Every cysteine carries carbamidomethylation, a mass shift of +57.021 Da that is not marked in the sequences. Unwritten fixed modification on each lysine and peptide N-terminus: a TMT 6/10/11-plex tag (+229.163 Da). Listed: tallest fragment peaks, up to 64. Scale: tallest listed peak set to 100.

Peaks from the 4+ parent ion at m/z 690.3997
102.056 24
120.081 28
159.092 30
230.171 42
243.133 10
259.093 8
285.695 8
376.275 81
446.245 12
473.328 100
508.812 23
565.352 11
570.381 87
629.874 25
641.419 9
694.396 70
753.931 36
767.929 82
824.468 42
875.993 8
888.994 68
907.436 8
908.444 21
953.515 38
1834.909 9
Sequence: TDVNKIEEFLEEVLAPPK
Match confidence: high, 99%
Could also be: none
Modifications: only the fixed ones
Intensity explained: 87%
Backbone bonds with an ion: 13 of 17
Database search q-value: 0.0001
Protein match: Chloride intracellular channel protein (clic5b, Q6NXB5)
Species: Danio rerio
Precursor neutral mass: 2757.570 Da
Order not shown by the fragments: T1-D2, V3-K5, V13-L14
Ion assignments: {"y2": 473.328, "y3": 570.381, "b9++": 767.929, "y1": 376.275, "b8++": 694.396, "b11++": 888.994, "b10++": 824.468, "intact tag": 230.171, "b12++": 953.515, "immonium F": 120.081, "b7++": 629.874, "immonium E": 102.056, "b5++": 508.812, "b2": 446.245, "b6++": 565.352, "internal-IE": 243.133, "y4": 641.419, "internal-EE": 259.093, "y3++": 285.695}

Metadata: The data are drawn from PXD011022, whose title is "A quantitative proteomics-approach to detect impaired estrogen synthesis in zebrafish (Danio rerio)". Material from Danio rerio was analysed. Digestion of the proteins employed trypsin. The instrument used was Q Exactive.